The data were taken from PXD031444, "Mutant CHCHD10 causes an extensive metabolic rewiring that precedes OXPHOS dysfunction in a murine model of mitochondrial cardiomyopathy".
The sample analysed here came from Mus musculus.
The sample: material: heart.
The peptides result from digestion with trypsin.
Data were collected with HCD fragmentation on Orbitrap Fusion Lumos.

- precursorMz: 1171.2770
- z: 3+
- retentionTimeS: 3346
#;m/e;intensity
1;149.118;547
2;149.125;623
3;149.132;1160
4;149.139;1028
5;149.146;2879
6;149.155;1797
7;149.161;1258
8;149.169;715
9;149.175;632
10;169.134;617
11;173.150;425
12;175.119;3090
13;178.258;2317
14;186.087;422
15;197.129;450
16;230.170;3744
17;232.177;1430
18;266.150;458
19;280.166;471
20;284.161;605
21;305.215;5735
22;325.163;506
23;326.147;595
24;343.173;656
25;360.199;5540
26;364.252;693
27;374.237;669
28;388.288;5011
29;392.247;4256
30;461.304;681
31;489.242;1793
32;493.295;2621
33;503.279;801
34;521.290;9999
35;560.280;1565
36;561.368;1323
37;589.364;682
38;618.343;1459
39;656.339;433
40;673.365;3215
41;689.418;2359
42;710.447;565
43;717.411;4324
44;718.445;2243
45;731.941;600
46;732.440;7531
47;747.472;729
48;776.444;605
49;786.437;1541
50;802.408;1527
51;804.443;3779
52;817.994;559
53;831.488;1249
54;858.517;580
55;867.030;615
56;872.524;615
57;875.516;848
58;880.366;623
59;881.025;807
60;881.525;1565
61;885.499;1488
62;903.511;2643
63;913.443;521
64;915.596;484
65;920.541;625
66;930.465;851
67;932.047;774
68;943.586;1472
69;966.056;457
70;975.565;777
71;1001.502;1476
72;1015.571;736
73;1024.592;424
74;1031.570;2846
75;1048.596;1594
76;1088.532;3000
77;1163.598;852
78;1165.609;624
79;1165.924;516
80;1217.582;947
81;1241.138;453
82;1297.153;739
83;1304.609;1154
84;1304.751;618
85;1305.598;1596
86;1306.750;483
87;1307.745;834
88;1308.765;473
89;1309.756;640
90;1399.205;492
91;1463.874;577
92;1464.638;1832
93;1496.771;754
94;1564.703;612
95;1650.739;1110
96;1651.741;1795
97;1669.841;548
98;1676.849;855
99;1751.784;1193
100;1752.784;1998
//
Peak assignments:
internal PV-28 169.134
y1 175.119
internal GQ 186.087
internal PV 197.129
internal PVS-18 266.150
internal PVS 284.161
cleaved tag 305.215
y3-17 343.173
y3 360.199
a1 364.252
b1 392.247
y4 489.242
a2 493.295
b2-18 503.279
b2 521.290
y5 560.280
internal QK(+304.21) 561.368
b3 618.343
y6-17 656.339
y6 673.365
a4 689.418
b4 717.411
b8(2+) 732.440
internal SVQK(+304.21) 747.472
a5 776.444
b5-18 786.437
y7 802.408
b5 804.443
b10(2+) 831.488
a6 875.516
b11(2+) 881.025
b11(2+) iso1 881.525
b6-18 885.499
b6 903.511
y8-17 913.443
y8 930.465
internal PVSVQK(+304.21) 943.586
b13-18(2+) 966.056
y9 1001.502
b14(2+) 1024.592
b7 1031.570
y10 1088.532
prec-17(3+) 1165.609
y11 1217.582
y20(2+) 1241.138
y12 1304.609
b8 1463.874
y13 1464.638
y15 1650.739
y15 iso1 1651.741
y16 1751.784
y16 iso1 1752.784
Candidate sequences:
* (+304.21)-SEPVSVQK(+304.21)PTVTSVC(+57.02)SESAQELAEGQR, 99%
Modifications: a TMTpro tag on the N-terminus, a TMTpro tag on K8 and carbamidomethylation on C15
Monoisotopic mass: 3510.8121 Da
Mass error: -0.8 ppm
Explained intensity: 67%
Bonds covered: 23 of 26
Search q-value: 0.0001
Precursor neutral mass: 3510.809 Da